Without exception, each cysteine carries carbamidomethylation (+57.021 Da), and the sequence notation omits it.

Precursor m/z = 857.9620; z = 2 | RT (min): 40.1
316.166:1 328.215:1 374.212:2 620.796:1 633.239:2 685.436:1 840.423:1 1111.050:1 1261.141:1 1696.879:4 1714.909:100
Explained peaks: 374.212 y3+ +AQR, 1714.909 p+
Match: RDAGLDSALTLLDAQR
How sure: 0.60

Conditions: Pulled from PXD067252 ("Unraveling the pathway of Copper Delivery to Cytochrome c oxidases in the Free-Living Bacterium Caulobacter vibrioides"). Sample from Caulobacter vibrioides NA1000. The sample: strain: NA1000; material: whole cells. Protease used: trypsin. Mass spectrometer used: timsTOF Pro.